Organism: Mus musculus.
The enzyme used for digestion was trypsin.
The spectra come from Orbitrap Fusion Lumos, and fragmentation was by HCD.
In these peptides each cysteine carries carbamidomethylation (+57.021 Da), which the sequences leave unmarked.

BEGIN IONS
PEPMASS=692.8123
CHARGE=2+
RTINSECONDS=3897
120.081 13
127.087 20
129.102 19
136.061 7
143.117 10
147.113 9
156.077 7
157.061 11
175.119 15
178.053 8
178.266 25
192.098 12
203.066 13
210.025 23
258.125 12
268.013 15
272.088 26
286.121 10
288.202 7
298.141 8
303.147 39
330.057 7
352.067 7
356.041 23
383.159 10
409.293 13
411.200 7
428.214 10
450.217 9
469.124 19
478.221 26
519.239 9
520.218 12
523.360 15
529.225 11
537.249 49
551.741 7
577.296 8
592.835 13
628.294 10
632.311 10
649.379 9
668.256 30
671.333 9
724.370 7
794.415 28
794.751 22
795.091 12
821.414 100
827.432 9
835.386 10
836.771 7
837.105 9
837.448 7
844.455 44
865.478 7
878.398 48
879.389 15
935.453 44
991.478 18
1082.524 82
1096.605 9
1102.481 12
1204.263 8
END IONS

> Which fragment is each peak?
m/z 175.119: y1
m/z 478.221: y4
m/z 577.296: y5
m/z 724.370: y6
m/z 821.414: y7
m/z 935.453: y8
m/z 1082.524: y9
m/z 120.081: F immonium

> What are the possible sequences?
[Acetyl]-MEFNPFVTSDR (confident, 99%)

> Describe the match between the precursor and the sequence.
Theoretical m/z = 692.8137, thus error = -2.1 ppm.

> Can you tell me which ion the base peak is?
The identity of the m/z 821.414 peak is y7: the last 7 residues (PFVTSDR), charge 1+.

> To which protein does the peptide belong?
Large ribosomal subunit protein uL24 (Q3U7N1), residues 1 to 11.